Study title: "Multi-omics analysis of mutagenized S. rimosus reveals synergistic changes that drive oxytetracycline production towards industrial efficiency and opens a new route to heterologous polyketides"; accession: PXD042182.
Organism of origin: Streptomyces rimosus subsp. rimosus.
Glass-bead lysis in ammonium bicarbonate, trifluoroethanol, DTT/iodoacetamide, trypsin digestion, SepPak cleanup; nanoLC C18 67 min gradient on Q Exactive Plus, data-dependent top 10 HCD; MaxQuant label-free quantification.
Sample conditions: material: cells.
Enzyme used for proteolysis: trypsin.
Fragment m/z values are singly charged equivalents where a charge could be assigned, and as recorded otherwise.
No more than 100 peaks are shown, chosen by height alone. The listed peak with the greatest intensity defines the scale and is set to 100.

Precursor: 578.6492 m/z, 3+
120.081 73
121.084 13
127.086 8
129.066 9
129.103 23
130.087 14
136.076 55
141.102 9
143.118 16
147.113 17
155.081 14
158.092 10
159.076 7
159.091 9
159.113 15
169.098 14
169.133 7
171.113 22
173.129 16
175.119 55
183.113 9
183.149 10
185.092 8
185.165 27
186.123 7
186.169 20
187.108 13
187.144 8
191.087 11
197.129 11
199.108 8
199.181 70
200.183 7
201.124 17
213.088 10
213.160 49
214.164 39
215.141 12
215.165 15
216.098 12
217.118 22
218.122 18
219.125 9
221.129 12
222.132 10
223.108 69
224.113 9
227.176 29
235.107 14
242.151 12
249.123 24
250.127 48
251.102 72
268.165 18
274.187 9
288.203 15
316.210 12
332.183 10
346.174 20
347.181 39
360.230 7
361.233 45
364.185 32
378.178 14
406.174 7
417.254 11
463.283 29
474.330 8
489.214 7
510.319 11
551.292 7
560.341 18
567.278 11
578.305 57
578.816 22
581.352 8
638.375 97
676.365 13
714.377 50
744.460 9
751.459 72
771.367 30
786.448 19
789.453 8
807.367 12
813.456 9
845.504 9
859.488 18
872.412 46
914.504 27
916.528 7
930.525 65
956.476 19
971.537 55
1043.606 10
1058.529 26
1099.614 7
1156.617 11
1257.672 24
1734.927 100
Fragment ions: imm Y at 136.076 | y1-NH3 at 158.092 | y1 at 175.119 | internal TGG at 216.098 | a2 at 223.108 | a2 M+1 at 224.113 | internal IGA at 242.151 | b2 at 251.102 | y2 at 274.187 | b3-H2O at 346.174 | b3 at 364.185 | y4 at 510.319 | y5 at 581.352 | y6 at 638.375 | y7 at 751.459 | y9 at 971.537 | y11 at 1099.614 | y12 at 1156.617 | y13 at 1257.672
Candidate: SYLITGGAGYIGAHVVR - almost certain, 99%
Chemical formula: C79H124N22O22; Monoisotopic mass: 1732.9261 Da; Protein match: UDP-glucose 4-epimerase (galE3, A0ABY3Z6Q0); Protein positions: 2-18; Residues the ladder does not order: S1-Y2, G7-A8, G9-Y10, H14-V15